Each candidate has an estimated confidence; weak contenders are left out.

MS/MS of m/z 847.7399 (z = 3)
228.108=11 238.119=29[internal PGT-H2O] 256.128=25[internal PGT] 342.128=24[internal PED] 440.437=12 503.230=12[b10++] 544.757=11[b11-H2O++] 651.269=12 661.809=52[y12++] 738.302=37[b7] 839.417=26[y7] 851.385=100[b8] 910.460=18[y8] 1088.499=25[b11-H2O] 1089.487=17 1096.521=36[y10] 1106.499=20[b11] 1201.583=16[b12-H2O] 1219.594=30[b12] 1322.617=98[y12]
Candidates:
* DAGHLDELPGTLPEDAASSEEFLK, 0.90
PTMs: none | Theoretical neutral mass: 2540.1918 Da | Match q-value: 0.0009 | Protein match: Multifunctional methyltransferase subunit TRM112-like protein (RvY_05080-1, A0A1D1UZK6) | Location: 88-111 | Measured neutral mass: 2540.198 Da

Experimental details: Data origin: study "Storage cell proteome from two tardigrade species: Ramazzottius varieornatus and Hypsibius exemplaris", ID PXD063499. Organisms in this study: Ramazzottius varieornatus and Hypsibius exemplaris. Storage cells from 100 starved adults per replicate isolated in HBSS, filtered (35 µm), processed with iST kit (lysis, trypsin digestion); nanoLC C18 120 min gradient, Orbitrap Exploris 480 with FAIMS (CV -45/-60), DDA HCD. Sample details: material: storage cells; treatment: starved 48 h. Proteolysis: trypsin. Which instrument and fragmentation? Orbitrap Exploris 480 and HCD.